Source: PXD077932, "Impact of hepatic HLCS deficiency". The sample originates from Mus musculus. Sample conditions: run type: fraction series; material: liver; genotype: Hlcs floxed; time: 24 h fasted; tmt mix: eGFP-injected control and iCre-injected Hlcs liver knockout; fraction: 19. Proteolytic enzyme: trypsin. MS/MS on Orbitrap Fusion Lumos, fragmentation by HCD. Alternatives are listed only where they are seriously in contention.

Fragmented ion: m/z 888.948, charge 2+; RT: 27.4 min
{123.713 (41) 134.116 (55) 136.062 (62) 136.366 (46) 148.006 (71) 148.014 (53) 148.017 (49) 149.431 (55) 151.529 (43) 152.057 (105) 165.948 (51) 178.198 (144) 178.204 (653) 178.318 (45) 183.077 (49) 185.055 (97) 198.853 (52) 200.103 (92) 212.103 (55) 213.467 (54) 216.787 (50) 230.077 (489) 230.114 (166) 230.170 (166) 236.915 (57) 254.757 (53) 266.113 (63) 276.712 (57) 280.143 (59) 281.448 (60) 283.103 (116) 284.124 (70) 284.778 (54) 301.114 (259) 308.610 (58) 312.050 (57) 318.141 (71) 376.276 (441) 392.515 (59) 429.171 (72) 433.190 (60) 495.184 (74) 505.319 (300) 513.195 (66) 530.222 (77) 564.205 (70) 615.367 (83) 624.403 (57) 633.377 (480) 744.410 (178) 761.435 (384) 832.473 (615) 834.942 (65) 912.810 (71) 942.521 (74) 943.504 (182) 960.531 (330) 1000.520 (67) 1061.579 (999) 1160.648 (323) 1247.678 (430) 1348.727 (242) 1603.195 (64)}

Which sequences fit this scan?
DNAQTSVTQAQQEK(tmt) (99%)

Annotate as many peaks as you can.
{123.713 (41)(?) 134.116 (55)(?) 136.062 (62)(?) 136.366 (46)(?) 148.006 (71)(?) 148.014 (53)(?) 148.017 (49)(?) 149.431 (55)(?) 151.529 (43)(?) 152.057 (105)(?) 165.948 (51)(?) 178.198 (144)(?) 178.204 (653)(?) 178.318 (45)(?) 183.077 (49)(?) 185.055 (97)(?) 198.853 (52)(?) 200.103 (92)(int(AQ)) 212.103 (55)(int(QT-H2O)) 213.467 (54)(?) 216.787 (50)(?) 230.077 (489)(b2) 230.114 (166)(int(QT)) 230.170 (166)(intact tag) 236.915 (57)(?) 254.757 (53)(?) 266.113 (63)(?) 276.712 (57)(?) 280.143 (59)(?) 281.448 (60)(?) 283.103 (116)(b3-H2O) 284.124 (70)(?) 284.778 (54)(?) 301.114 (259)(b3) 308.610 (58)(?) 312.050 (57)(?) 318.141 (71)(?) 376.276 (441)(y1) 392.515 (59)(?) 429.171 (72)(b4) 433.190 (60)(?) 495.184 (74)(?) 505.319 (300)(y2) 513.195 (66)(b5-NH3) 530.222 (77)(b5) 564.205 (70)(?) 615.367 (83)(y3-H2O) 624.403 (57)(?) 633.377 (480)(y3) 744.410 (178)(y4-NH3) 761.435 (384)(y4) 832.473 (615)(y5) 834.942 (65)(?) 912.810 (71)(?) 942.521 (74)(y6-H2O) 943.504 (182)(y6-NH3) 960.531 (330)(y6) 1000.520 (67)(?) 1061.579 (999)(y7) 1160.648 (323)(y8) 1247.678 (430)(y9) 1348.727 (242)(y10) 1603.195 (64)(?)}

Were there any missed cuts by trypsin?
No, none.

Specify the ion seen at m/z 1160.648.
Peak at m/z 1160.648, assigned y8: the last 8 residues (VTQAQQEK), charge 1+.